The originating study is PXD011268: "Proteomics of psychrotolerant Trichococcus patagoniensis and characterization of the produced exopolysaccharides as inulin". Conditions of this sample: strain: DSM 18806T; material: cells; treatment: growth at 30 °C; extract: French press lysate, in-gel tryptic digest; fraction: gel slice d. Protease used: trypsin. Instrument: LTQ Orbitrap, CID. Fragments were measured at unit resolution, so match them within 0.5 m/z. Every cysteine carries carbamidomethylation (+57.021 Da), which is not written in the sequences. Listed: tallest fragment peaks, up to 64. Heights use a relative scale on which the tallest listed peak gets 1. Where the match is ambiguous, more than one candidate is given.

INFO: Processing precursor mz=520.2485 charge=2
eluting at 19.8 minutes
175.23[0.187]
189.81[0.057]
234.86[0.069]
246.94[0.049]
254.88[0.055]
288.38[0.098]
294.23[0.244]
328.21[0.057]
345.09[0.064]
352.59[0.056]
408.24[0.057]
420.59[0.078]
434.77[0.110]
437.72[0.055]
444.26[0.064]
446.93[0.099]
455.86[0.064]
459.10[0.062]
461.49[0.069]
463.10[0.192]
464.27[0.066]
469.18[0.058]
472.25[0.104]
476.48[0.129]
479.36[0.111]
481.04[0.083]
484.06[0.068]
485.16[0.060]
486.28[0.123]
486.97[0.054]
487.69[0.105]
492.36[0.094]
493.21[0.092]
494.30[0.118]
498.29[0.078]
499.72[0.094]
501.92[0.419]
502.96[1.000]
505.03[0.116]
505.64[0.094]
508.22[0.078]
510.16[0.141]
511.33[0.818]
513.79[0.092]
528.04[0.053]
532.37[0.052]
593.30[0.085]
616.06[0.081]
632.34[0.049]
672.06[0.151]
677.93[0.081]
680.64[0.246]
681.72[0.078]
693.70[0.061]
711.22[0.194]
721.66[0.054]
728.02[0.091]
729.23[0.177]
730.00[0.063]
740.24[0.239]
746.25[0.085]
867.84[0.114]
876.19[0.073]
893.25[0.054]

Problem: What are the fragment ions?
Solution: 294.23 y2; 593.30 y5; 740.24 y6; 434.77 y7++; 463.10 y8++; 446.93 b4; 746.25 b7; 893.25 b8; 616.06 b6-NH3; 729.23 b7-NH3; 876.19 b8-NH3; 511.33 precursor-H2O++

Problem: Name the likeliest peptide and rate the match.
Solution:
- NGQM(ox)EGIFK 99%

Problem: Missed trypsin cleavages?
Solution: Missed sites: 0.